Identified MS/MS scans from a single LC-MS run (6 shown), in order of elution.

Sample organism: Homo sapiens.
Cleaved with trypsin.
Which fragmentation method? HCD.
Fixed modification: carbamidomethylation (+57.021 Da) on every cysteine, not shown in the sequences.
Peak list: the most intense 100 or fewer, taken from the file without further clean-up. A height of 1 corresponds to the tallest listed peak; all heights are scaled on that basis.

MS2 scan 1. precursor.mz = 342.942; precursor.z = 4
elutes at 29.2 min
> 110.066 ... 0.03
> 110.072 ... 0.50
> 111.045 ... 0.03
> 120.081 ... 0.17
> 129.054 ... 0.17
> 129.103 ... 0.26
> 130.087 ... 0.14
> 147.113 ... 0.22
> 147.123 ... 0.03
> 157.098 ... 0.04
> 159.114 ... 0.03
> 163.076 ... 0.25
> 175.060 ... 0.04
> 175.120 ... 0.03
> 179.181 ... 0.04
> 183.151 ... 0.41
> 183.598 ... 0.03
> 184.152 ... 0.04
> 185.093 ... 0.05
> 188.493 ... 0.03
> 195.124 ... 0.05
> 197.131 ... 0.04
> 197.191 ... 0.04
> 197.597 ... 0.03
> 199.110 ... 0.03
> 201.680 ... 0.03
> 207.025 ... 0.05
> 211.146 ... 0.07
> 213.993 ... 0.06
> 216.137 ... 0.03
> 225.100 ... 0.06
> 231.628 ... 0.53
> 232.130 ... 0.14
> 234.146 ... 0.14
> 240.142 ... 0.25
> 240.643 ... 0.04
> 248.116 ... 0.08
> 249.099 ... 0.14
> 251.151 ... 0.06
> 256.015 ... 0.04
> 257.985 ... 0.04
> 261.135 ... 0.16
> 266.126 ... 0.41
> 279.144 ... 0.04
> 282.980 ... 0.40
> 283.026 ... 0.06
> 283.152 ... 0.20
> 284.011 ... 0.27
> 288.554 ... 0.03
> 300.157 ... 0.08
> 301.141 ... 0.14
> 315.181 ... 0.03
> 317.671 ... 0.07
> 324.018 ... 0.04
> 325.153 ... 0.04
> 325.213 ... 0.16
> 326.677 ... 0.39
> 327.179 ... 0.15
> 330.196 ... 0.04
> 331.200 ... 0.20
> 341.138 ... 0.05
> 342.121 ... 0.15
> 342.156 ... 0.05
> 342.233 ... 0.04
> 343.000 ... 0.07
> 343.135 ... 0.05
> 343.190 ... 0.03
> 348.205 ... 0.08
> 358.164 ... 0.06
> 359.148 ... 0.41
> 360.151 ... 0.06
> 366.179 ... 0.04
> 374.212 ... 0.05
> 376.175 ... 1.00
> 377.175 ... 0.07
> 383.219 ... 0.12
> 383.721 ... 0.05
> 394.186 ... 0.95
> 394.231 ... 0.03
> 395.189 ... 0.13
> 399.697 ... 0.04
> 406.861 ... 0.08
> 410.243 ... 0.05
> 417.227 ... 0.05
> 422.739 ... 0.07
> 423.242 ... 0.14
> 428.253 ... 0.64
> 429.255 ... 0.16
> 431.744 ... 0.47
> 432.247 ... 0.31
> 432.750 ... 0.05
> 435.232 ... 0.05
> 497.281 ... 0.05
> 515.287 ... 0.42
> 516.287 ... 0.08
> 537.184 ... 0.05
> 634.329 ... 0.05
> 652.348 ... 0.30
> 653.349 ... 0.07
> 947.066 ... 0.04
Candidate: HQQIPLHSPPSK, almost certain
Chemical formula: C61H97N19O17
Calculated mass: 1367.7310 Da
Protein: Polyhomeotic-like protein 3 (PHC3, Q8NDX5)
Protein positions: 308-319
Organism: Homo sapiens
Order not fixed by the main ion series: H1-Q2
Matched peaks: b3-H2O 376.175, b3 394.186, y4 428.253, imm H 110.072, y8^2 431.744, y5 515.287, internal IP-CO 183.151, b2 266.126, y6^2 326.677, y8^2 iso1 432.247, y6 652.348, y1-H2O 129.103, y1 147.113, y3 331.200, y4 iso1 429.255, y6^2 iso1 327.179, y1-NH3 130.087, y2 234.146, b2-NH3 249.099, b3 iso1 395.189, y7^2 383.219, b2-H2O 248.116, y5 iso1 516.287, internal PLH 348.205, internal IP 211.146, y6-H2O^2 317.671, b3-H2O iso1 377.175, y6 iso1 653.349, y8-H2O^2 422.739, internal HS 225.100, internal LH 251.151, y7-H2O^2 374.212, y7^2 iso1 383.721, y4-H2O 410.243, internal SP 185.093, y8^2 iso2 432.750, y6-H2O 634.329, y5-H2O 497.281, internal IP-CO iso1 184.152, y3-H2O^2 157.098, b3^2 197.597, y2-H2O 216.137

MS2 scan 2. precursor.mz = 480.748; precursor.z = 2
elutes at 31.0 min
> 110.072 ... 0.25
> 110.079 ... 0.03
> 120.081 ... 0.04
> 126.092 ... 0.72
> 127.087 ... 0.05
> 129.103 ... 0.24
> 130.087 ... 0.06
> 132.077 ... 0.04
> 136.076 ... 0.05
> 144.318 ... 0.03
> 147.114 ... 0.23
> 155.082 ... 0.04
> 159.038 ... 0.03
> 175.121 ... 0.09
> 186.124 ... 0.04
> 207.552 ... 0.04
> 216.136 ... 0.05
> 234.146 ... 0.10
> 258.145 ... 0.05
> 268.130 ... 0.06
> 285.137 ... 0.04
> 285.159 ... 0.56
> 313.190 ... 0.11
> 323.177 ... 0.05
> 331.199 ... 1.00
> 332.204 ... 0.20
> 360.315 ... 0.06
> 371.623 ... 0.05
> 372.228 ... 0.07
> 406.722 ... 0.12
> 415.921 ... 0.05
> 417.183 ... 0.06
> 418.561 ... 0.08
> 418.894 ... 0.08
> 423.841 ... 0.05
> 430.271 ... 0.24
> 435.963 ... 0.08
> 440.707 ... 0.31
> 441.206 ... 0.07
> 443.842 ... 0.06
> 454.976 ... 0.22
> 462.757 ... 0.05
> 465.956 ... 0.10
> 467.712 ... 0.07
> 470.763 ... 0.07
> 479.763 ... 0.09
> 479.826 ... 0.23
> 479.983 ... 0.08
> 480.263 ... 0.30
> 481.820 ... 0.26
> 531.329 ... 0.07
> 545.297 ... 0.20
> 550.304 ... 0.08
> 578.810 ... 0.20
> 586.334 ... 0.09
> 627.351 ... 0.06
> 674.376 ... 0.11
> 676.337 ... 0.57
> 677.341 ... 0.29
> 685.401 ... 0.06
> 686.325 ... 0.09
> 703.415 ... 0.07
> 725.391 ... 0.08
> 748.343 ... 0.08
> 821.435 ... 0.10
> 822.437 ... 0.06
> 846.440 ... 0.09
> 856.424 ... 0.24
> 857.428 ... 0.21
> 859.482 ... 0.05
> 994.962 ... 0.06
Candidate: (ac)-NKMDVPSK, highly likely; NK(ac)MDVPSK, less likely
Chemical formula: C40H69N11O14S
Calculated mass: 959.4746 Da
Protein: Polycomb group RING finger protein 2 (PCGF2, P35227)
Protein positions: 183-190
Organism: Homo sapiens
Order not fixed by the main ion series: N1-K2
Matched peaks for the leading candidate: y3 331.199, y6 676.337, b2 285.159, y6 iso1 677.341, y4 430.271, y1-H2O 129.103, y1 147.114, y3 iso1 332.204, y5 545.297, y3-H2O 313.190, y2 234.146, b2-NH3 268.130, y1-NH3 130.087, y2-H2O 216.136

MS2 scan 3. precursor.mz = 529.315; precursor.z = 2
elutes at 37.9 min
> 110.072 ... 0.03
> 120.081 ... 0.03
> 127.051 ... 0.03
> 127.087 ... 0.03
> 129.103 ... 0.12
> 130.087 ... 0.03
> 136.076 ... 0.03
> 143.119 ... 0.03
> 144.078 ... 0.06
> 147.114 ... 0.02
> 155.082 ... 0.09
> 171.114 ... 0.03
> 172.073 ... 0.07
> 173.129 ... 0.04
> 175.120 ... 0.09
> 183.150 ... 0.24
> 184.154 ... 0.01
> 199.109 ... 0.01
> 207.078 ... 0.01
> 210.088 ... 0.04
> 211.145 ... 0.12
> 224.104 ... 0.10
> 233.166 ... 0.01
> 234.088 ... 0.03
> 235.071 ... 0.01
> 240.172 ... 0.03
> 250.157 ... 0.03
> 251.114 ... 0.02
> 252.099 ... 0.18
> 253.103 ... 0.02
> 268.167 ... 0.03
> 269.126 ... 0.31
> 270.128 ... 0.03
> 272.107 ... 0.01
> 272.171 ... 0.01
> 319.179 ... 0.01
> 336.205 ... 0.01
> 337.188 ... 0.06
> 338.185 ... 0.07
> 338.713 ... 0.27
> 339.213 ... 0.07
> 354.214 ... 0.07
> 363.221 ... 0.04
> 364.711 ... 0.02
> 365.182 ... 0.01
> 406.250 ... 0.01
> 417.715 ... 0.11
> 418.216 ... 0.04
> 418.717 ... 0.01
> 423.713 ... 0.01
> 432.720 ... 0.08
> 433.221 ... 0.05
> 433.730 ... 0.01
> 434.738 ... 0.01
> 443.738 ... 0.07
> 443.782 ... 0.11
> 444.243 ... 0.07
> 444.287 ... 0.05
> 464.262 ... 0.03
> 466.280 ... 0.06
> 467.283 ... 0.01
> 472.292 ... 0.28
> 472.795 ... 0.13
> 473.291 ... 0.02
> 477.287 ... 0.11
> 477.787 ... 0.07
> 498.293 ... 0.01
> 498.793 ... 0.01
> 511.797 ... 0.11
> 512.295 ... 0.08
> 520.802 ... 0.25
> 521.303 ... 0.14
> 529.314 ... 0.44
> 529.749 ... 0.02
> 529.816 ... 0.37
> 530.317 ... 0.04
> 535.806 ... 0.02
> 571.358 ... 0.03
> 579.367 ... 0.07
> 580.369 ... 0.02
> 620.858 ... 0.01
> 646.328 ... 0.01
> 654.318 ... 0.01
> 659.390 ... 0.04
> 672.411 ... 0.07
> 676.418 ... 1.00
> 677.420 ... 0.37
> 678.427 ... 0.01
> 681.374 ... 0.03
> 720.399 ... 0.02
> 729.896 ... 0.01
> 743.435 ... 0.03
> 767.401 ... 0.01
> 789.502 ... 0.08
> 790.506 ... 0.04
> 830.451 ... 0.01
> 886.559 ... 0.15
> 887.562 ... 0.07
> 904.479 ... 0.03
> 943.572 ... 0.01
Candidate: NGPLPLKYR, almost certain
Chemical formula: C49H80N14O12
Calculated mass: 1056.6080 Da
Order not fixed by the main ion series: none
Matched peaks: y5 676.418, parent^2 529.314, y5 iso1 677.420, parent^2 iso1 529.816, b3 269.126, y8^2 472.292, y5^2 338.713, parent-NH3^2 520.802, internal PL-CO 183.150, b3-NH3 252.099, y7 886.559, parent-NH3^2 iso1 521.303, y8^2 iso1 472.795, internal PL 211.145, y7^2 443.782, y1 175.120, internal GP 155.082, y6 789.502, y2 338.185, b2 172.073, y7 iso1 887.562, y5^2 iso1 339.213, y4 579.367, a2 144.078, y3 466.280, y7^2 iso1 444.287, parent^2 iso2 530.317, y5-NH3 659.390, y6 iso1 790.506, internal GP-CO 127.087, imm Y 136.076, b3 iso1 270.128, internal GPL 268.167, b3-NH3 iso1 253.103, b3-H2O 251.114, y4 iso1 580.369, y5 iso2 678.427, y3 iso1 467.283, internal PL-CO iso1 184.154, y8 943.572, b4-NH3 365.182

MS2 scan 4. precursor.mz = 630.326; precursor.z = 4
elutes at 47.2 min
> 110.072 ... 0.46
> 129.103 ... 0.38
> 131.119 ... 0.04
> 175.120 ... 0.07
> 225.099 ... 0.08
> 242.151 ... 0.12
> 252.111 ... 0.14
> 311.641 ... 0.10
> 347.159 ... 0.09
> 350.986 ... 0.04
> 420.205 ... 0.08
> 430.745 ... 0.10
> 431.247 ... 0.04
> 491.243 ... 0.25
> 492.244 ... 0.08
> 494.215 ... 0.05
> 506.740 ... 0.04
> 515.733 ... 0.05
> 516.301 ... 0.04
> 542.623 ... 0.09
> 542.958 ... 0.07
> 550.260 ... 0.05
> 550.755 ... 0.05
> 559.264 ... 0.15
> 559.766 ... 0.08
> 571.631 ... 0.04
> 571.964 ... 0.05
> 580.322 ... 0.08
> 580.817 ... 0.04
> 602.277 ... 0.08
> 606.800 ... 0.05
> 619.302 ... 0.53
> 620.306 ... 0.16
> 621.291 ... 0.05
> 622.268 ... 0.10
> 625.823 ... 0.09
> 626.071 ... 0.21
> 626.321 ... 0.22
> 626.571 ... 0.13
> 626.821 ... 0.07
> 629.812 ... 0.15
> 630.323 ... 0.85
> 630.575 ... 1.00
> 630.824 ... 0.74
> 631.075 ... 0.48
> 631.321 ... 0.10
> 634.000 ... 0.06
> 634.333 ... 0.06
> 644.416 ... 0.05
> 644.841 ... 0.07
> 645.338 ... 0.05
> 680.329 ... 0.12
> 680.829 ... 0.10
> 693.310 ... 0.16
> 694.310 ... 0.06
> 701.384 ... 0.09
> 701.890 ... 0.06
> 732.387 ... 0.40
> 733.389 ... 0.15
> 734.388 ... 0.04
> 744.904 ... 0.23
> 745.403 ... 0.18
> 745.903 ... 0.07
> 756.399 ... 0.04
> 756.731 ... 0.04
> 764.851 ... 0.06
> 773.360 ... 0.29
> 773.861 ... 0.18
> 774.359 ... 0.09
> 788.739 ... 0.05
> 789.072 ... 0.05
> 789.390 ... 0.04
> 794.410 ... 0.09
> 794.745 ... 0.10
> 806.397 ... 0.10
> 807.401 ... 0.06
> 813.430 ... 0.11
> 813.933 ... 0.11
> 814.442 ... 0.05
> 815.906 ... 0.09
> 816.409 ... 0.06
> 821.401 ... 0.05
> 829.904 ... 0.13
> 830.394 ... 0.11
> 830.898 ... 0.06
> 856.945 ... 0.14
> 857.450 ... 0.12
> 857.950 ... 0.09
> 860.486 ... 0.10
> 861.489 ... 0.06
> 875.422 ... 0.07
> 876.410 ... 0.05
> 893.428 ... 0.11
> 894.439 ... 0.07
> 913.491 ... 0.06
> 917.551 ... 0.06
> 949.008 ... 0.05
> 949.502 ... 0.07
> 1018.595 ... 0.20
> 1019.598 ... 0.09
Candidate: HNNQQALSHSIEEGLKIQAMNR, almost certain
Chemical formula: C104H172N36O35S
Calculated mass: 2517.2507 Da
Protein: E3 ubiquitin-protein ligase RING2 (RNF2, Q99496)
Protein positions: 134-155
Organism: Homo sapiens
Order not fixed by the main ion series: N3-Q4, E13-G14, M20-N21
Matched peaks: parent^4 iso1 630.575, parent^4 630.323, parent^4 iso2 630.824, y5 619.302, parent^4 iso3 631.075, imm H 110.072, y6 732.387, b14^2 773.360, y4 491.243, y13^2 744.904, parent-NH3^4 iso1 626.321, parent-NH3^4 626.071, y13^2 iso1 745.403, b14^2 iso1 773.861, b6 693.310, y5 iso1 620.306, b10^2 559.264, y6 iso1 733.389, y15^2 856.945, b2 252.111, b15^2 829.904, parent-NH3^4 iso2 626.571, y15^2 iso1 857.450, b12^2 680.329, internal IQ 242.151, b8 893.428, y14^2 813.430, y14^2 iso1 813.933, y7 860.486, b5^2 311.641, y7^2 430.745, y21^3 iso1 794.745, b5 622.268, b12^2 iso1 680.829, b7 806.397, b6^2 347.159, y21^3 794.410, y12^2 701.384, y14^3 542.623, b14^2 iso2 774.359, parent-H2O^4 625.823, y15^2 iso2 857.950, y10^2 580.322, internal SH 225.099, y3 420.205, y5-NH3 602.277, y4 iso1 492.244, b10^2 iso1 559.766, y14^3 iso1 542.958, parent-NH3^4 iso3 626.821, y11^2 644.841, b8 iso1 894.439, y1 175.120, y13^2 iso2 745.903, y17^2 iso1 949.502, b8-H2O 875.422, b17^3 iso1 634.333, b7 iso1 807.401, y16^2 913.491, y12^2 iso1 701.890, b14-NH3^2 764.851, b17^3 634.000, b6 iso1 694.310, y7 iso1 861.489, b11-H2O^2 606.800, y17^2 949.008, y11^2 iso1 645.338, b4 494.215, b8-NH3 876.410, y15^3 iso1 571.964, y14^2 iso2 814.442, b10-H2O^2 550.260, b10-NH3^2 550.755, y20^3 iso1 756.731, y6 iso2 734.388, y7^2 iso1 431.247, y15^3 571.631, y20^3 756.399, b9-H2O^2 506.740

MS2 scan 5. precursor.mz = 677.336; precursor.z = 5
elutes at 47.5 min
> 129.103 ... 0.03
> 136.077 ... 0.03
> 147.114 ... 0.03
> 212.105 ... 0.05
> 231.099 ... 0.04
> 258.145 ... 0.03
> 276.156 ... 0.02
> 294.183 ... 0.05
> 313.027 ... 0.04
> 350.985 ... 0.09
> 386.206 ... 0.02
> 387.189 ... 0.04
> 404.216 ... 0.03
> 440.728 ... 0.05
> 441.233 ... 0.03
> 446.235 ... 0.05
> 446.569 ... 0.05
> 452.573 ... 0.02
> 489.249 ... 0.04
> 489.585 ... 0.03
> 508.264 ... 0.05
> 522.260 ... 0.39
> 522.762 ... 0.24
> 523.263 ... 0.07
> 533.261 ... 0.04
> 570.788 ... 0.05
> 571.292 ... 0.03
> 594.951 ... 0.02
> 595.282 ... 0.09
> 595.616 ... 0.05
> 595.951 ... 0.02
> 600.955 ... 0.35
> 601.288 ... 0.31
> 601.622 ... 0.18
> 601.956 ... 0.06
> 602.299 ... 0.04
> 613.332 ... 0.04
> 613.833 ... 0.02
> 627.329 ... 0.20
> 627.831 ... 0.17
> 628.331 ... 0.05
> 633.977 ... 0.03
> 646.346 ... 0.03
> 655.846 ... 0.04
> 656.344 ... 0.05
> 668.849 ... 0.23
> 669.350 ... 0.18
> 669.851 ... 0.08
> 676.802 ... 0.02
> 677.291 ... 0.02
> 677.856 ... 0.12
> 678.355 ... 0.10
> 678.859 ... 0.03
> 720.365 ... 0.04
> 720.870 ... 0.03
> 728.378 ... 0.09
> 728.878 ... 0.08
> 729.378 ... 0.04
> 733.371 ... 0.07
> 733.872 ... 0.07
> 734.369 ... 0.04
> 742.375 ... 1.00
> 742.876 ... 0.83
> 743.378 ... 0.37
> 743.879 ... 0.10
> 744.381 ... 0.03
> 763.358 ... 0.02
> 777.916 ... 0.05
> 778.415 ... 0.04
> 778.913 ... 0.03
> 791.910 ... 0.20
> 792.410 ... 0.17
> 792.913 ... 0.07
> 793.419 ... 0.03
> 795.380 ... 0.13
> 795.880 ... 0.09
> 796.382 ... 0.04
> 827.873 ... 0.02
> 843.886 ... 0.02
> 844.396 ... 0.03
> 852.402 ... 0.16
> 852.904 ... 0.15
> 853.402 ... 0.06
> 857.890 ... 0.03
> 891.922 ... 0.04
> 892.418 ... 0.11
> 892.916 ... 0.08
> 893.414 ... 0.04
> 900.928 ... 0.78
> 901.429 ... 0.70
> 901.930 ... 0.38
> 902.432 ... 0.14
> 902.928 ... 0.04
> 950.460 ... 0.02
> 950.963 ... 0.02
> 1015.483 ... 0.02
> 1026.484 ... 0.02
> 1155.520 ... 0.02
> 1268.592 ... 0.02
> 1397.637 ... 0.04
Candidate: RRDFYAAYPLTEVPNGSNEDRGEVLEQEK, almost certain
Chemical formula: C146H224N42O51
Calculated mass: 3381.6226 Da
Protein: Polycomb group RING finger protein 2 (PCGF2, P35227)
Protein positions: 94-122
Organism: Homo sapiens
Order not fixed by the main ion series: R1-A7, T11-E12, G16-V24
Matched peaks: b12^2 742.375, b12^2 iso1 742.876, y16^2 900.928, y16^2 iso1 901.429, b8^2 522.260, y16^2 iso2 901.930, b12^2 iso2 743.378, y16^3 600.955, y16^3 iso1 601.288, b8^2 iso1 522.762, b11-H2O^2 668.849, b13^2 791.910, b10^2 627.329, b11-H2O^2 iso1 669.350, y16^3 iso2 601.622, b10^2 iso1 627.831, b13^2 iso1 792.410, y15^2 852.402, y15^2 iso1 852.904, y16^2 iso3 902.432, y14^2 795.380, y16-NH3^2 892.418, b12^2 iso3 743.879, y14^2 iso1 795.880, y16-NH3^2 iso1 892.916, b11-H2O^2 iso2 669.851, b12-H2O^2 733.371, b12-H2O^2 iso1 733.872, b8^2 iso2 523.263, b13^2 iso2 792.913, y16^3 iso3 601.956, y15^2 iso2 853.402, b7^2 440.728, b9^2 570.788, b10^2 iso2 628.331, internal PN 212.105, y16-H2O^2 891.922, y4 533.261, internal TE 231.099, b5-H2O 720.365, b12-H2O^2 iso2 734.369, y16-NH3^2 iso2 893.414, y3-NH3 387.189, y14^2 iso2 796.382, b7^2 iso1 441.233, y3 404.216, y5 646.346, b13^2 iso3 793.419, b9^2 iso1 571.292, y1-H2O 129.103, imm Y 136.077, y2-H2O 258.145, y17^3 633.977, y1 147.114, y17^2 950.460, b8-NH3 1026.484, y15-NH3^2 843.886, y17^2 iso1 950.963, y2 276.156, y3-H2O 386.206

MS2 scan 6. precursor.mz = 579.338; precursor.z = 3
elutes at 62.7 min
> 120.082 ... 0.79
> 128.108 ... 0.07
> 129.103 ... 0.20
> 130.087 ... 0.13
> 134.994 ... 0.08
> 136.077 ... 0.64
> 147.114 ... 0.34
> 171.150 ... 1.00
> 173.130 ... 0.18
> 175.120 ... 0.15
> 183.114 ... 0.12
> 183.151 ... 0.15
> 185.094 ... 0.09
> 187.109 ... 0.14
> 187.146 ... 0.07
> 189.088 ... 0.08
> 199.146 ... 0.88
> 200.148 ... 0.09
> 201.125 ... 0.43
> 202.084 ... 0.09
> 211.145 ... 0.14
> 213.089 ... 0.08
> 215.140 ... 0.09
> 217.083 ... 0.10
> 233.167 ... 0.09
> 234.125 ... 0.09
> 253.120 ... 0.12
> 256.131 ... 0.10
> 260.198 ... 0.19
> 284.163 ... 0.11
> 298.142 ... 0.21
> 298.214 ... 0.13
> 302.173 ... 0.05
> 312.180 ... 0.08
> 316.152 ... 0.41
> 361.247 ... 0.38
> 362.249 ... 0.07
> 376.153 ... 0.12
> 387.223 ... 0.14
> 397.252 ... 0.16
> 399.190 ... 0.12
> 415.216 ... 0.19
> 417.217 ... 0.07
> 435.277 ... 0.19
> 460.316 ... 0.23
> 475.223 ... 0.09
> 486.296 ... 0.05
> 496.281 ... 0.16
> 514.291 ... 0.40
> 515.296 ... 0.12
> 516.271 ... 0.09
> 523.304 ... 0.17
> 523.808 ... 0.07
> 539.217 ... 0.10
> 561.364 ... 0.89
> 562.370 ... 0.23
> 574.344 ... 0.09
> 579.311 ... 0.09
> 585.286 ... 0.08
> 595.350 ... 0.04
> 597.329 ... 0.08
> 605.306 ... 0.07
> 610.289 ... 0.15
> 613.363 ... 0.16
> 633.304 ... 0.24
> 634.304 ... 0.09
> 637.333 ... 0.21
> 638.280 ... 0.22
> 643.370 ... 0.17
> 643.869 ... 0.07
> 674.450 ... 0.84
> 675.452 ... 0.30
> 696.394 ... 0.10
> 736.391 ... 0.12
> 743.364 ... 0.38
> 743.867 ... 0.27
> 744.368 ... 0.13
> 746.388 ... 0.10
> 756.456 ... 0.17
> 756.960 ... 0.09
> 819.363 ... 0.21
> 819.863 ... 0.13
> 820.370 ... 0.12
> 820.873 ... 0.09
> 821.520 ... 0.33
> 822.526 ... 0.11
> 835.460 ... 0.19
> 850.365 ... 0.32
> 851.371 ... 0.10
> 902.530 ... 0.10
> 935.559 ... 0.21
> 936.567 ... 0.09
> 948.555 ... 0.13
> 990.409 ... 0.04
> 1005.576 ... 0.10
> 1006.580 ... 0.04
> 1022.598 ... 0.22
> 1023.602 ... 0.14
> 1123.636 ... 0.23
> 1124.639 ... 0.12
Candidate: VVVTDVTSNFLTVTIK, almost certain
Chemical formula: C79H134N18O25
Calculated mass: 1734.9768 Da
Protein: Chromobox protein homolog 8 (CBX8, Q9HC52)
Protein positions: 361-376
Organism: Homo sapiens
Order not fixed by the main ion series: T4-D5
Matched peaks: a2 171.150, y5 561.364, b2 199.146, y6 674.450, imm F 120.082, internal VT 201.125, internal VTD 316.152, b5 514.291, y3 361.247, y1 147.114, y7 821.520, y6 iso1 675.452, y5 iso1 562.370, y10 1123.636, y4 460.316, y9 1022.598, internal VTD-H2O 298.142, y8 935.559, y1-H2O 129.103, y2 260.198, internal VT-CO 173.130, b6 613.363, b5-H2O 496.281, y9 iso1 1023.602, b3 298.214, y1-NH3 130.087, y10 iso1 1124.639, b5 iso1 515.296, internal VT-H2O 183.114, y7 iso1 822.526, internal TVT-H2O 284.163, b7-H2O 696.394, internal TD 217.083, y9-NH3 1005.576, y8 iso1 936.567, internal SN 202.084, b2 iso1 200.148, internal LT 215.140, internal TS 189.088, internal LT-CO 187.146, y3 iso1 362.249, internal TVT 302.173, a5 486.296, b6-H2O 595.350, y9-NH3 iso1 1006.580